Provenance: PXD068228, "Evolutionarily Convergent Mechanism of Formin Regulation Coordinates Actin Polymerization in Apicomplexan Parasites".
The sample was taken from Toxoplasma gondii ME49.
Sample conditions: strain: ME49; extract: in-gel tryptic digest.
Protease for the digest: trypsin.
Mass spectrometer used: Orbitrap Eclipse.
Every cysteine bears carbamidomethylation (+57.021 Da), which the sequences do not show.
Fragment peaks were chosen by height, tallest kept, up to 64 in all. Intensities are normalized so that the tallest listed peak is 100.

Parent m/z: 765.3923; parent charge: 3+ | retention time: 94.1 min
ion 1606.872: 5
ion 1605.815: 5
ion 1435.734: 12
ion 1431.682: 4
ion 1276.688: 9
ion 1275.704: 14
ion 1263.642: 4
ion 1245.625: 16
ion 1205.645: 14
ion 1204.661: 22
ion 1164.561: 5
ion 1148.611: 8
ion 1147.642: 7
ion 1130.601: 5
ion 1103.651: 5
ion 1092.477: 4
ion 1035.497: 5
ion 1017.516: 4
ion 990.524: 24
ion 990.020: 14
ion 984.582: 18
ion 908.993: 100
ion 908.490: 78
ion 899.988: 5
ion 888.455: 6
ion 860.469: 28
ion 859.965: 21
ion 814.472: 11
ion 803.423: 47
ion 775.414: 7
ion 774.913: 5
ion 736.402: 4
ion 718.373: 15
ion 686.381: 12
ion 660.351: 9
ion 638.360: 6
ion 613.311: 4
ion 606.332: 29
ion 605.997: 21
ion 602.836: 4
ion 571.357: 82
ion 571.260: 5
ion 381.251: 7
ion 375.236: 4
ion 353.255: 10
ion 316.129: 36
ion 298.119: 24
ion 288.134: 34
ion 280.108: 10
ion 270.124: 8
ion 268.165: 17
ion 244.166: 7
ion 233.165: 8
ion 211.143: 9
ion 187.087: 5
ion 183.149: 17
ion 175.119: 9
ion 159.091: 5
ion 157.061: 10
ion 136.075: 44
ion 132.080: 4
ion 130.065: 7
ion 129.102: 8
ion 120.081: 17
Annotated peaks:
mz,ion
175.119,y1
375.236,y3
571.357,y5
686.381,y6
814.472,y7
984.582,y9
1147.642,y10
1204.661,y11
602.836,y11++
1275.704,y12
638.360,y12++
1435.734,y13
718.373,y13++
774.913,y14++
803.423,y15++
859.965,y16++
908.490,y17++
605.997,y17+++
990.020,y18++
660.351,y18+++
316.129,b2
899.988,y17-NH3++
298.119,b2-H2O
288.134,a2
183.149,internal-PL-CO
211.143,internal-PL
268.165,internal-PLG
381.251,internal-PLGL
136.075,Imm-Y
159.091,Imm-W
606.332,y17+++ isotope
775.414,y14++ isotope
860.469,y16++ isotope
908.993,y17++ isotope
990.524,y18++ isotope
Rank 1: EWYPLGLCAGYGLKDPVLSR
Assignment confidence: confident, 99%
Mods: only the fixed ones
Matched intensity: 79%
Bond coverage: 15 of 19
Source protein: N-acetylgalactosaminide beta-1,3-galactosyltransferase (TGME49_239752, S8FAQ9)
Position in protein: 182-201
Organism: Toxoplasma gondii
Observed mass: 2293.155 Da
Residues whose order the peaks leave open: E1-W2, G12-L13, P16-V17, L18-S19